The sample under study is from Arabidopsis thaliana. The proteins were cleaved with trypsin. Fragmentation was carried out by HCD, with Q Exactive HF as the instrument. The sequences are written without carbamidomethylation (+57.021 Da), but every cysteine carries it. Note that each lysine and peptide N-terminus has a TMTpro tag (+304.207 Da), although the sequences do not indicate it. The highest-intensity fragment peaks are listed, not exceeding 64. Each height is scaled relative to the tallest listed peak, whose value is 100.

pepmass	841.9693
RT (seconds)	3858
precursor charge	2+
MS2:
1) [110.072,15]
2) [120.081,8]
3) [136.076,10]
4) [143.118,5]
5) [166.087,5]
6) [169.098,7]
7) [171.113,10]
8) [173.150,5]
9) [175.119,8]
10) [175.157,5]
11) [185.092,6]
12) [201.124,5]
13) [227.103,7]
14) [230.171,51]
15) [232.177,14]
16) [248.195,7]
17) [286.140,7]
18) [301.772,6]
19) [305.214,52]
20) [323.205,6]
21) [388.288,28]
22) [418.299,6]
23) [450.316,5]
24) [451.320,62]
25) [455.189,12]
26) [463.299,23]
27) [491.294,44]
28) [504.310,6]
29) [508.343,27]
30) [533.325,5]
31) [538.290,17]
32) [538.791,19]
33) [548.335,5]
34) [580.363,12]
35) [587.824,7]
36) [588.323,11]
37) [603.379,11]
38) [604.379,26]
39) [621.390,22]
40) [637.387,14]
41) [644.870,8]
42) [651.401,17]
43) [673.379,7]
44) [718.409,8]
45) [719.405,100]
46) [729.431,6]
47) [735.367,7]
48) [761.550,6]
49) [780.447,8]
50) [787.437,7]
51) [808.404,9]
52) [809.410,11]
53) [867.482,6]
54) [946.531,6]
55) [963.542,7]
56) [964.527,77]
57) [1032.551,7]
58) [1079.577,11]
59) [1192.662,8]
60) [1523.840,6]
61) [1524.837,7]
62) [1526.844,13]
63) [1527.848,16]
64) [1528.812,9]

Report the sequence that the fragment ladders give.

From precursor m/z 841.9693 and charge 2+, the neutral mass comes to 1681.924 Da.

Starting from water plus a proton (19.018), the y series reads from the C-terminus:
y1 451.320: +432.302 = K(+304.21)
y2 580.363: +129.043 = E
y3 651.401: +71.038 = A
y4 780.447: +129.046 = E
y5 867.482: +87.035 = S
y6 964.527: +97.045 = P
End of the y ladder to MH+: 718.40 = a gap, left open

b ions, from the N-terminus, starting at a proton (1.007):
b1 491.294: +490.287 = W with the terminal +304.21
b2 604.379: +113.085 = L/I
b3 719.405: +115.026 = D

Assigned peptide WLDPSEAEK, theoretical mass 1681.917 Da. Caveat: nothing in these steps tells L from I.

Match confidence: near certain, 99%
Peaks accounted for:
* 719.405 = b(3)
* 964.527 = y(6)
* 451.320 = y(1)
* 305.214 = tag ion
* 491.294 = b(1)
* 604.379 = b(2)
* 463.299 = a(1)
* 651.401 = y(3)
* 580.363 = y(2)
* 780.447 = y(4)
* 587.824 = y(8)-H2O++
* 185.092 = internal PS
* 867.482 = y(5)